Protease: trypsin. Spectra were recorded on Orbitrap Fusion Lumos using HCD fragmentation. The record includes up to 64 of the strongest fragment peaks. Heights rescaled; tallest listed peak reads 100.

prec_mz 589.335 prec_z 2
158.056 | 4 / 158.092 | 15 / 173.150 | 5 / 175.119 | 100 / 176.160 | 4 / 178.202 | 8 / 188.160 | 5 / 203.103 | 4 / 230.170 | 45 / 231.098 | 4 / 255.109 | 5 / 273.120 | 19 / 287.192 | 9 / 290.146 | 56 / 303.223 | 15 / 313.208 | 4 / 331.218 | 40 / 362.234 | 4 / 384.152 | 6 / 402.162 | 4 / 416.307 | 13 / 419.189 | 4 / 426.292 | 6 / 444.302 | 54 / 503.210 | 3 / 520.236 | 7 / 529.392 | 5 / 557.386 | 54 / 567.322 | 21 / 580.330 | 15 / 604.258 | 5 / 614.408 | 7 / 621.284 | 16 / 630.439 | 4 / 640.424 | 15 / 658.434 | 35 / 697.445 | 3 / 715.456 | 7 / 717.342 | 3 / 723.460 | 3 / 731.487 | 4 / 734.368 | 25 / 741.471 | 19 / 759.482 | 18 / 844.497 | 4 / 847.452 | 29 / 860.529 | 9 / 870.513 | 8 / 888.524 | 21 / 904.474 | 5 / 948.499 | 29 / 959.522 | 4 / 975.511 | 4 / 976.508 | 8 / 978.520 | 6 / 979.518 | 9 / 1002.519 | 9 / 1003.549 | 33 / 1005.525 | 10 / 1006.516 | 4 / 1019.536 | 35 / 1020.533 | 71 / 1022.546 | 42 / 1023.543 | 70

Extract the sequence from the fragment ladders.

The precursor is at m/z 589.335, its charge is 2+, and its neutral mass is 1176.655 Da.

y series, C-terminal residue first, counted from water plus a proton (19.018):
y1 175.119: +156.101 = R
y2 290.146: +115.027 = D
y3 419.189: +129.043 = E
y4 520.236: +101.047 = T
y5 621.284: +101.048 = T
y6 734.368: +113.084 = L/I
y7 847.452: +113.084 = L/I
From the final y ion to the full peptide (MH+): 330.21 = T with the terminal +229.16

b ladder from the N-terminus, baseline proton = 1.007:
b1 331.218: +330.211 = T with the terminal +229.16
b2 444.302: +113.084 = L/I
b3 557.386: +113.084 = L/I
b4 658.434: +101.048 = T
b5 759.482: +101.048 = T
b6 888.524: +129.042 = E
b7 1003.549: +115.025 = D
Taking water and the last b ion from MH+ leaves 156.10 = R

(tmt)-TILTTEDR, calculated mass 1176.655 Da, is the peptide that was matched. The ladders do not distinguish L from I.

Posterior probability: 99%
What each peak is:
- y1-NH3, 158.092
- y1, 175.119
- int. TT, 203.103
- intact tag, 230.170
- int. TE, 231.098
- y2-NH3, 273.120
- y2, 290.146
- a1, 303.223
- b1, 331.218
- y3-NH3, 402.162
- a2, 416.307
- y3, 419.189
- b2-H2O, 426.292
- b2, 444.302
- y4-NH3, 503.210
- y4, 520.236
- a3, 529.392
- b3, 557.386
- prec-H2O^2+, 580.330
- y5-NH3, 604.258
- y5, 621.284
- a4, 630.439
- b4-H2O, 640.424
- b4, 658.434
- y6-NH3, 717.342
- a5, 731.487
- y6, 734.368
- b5-H2O, 741.471
- b5, 759.482
- y7, 847.452
- a6, 860.529
- b6-H2O, 870.513
- b6, 888.524
- b7, 1003.549